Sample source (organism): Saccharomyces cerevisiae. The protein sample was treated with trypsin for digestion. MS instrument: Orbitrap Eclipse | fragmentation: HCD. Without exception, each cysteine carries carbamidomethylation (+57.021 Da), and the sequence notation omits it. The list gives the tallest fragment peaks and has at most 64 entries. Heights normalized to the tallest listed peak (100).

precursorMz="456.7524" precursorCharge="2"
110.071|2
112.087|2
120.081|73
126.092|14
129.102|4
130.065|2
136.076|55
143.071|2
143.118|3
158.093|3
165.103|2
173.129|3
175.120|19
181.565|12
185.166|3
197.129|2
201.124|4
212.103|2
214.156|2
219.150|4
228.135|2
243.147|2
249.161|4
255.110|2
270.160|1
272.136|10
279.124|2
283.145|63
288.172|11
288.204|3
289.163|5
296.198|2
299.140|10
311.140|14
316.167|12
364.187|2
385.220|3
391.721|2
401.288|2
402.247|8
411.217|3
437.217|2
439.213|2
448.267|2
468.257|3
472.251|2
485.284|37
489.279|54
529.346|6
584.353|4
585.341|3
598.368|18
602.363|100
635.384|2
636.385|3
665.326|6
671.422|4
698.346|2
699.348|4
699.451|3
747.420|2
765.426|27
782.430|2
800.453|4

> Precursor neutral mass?
A neutral mass of 911.490 Da follows from (m/z − 1.00728) × 2.

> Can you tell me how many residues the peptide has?
It contains 7 residues.

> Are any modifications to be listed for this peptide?
No, none to report.

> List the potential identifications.
* FYLSINR (prob. 99%)

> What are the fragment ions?
y5+ 602.363, Imm-F 120.081, a2+ 283.145, Imm-Y 136.076, y4+ 489.279, y6+ 765.426, y1+ 175.120, b2+ 311.140, y2-NH3+ 272.136, y3+ 402.247, y2+ 289.163, internal LS 201.124, y5-H2O+ 584.353, internal LS-CO 173.129, y5-NH3+ 585.341, y1-NH3+ 158.093, y3-NH3+ 385.220, y4-NH3+ 472.251, internal YLS 364.187, y6-H2O+ 747.420, Imm-R-NH3 112.087, internal IN 228.135

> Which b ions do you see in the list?
b2.

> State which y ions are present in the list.
y1, y2, y3, y4, y5 and y6.